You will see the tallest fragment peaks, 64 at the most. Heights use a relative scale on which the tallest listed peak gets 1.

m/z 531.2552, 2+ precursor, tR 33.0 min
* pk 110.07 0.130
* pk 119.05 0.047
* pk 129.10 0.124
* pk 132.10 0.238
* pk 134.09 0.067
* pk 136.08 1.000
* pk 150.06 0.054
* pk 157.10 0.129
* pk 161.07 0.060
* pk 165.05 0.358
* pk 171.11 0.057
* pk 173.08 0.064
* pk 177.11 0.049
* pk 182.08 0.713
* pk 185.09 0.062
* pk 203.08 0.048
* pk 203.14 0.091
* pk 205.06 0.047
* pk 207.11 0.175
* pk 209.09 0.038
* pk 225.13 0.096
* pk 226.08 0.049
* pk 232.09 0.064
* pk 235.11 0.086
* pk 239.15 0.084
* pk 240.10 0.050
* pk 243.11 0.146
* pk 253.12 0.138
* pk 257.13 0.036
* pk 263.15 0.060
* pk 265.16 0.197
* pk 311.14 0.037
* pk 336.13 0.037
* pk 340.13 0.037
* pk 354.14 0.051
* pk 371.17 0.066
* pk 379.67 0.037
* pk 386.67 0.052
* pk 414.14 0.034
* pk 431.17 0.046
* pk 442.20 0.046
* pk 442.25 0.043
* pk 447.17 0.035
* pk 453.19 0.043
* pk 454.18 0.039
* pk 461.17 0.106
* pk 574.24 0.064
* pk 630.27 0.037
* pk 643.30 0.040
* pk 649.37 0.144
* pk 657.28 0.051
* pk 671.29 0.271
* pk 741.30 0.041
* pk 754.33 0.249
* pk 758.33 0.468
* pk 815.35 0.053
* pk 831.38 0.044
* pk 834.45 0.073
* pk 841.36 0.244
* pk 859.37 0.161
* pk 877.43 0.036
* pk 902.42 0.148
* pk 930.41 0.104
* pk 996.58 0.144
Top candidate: SPGRNMDTAL - 99%
Chemical formula: C42H72N14O16S; Calculated monoisotopic mass: 1060.4971 Da; Precursor mass error: -1.2 ppm; Intensity explained: 28%; Backbone bonds with an ion: 5 of 9; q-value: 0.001; Residues the ladder does not order: S1-P2, G3-M6
Interpreted peaks: 132.10: y1, 157.10: a2, 185.09: b2, 203.14: y2, 379.67: b7++, 643.30: b6, 671.29: int. PGRNMD, 741.30: b7-NH3, 758.33: b7, 831.38: a8, 841.36: b8-H2O, 859.37: b8, 877.43: y8, 902.42: a9, 930.41: b9

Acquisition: This sample is of Homo sapiens origin. The peptides went into the measurement without being digested by a protease. The instrument in this experiment was orbitrap.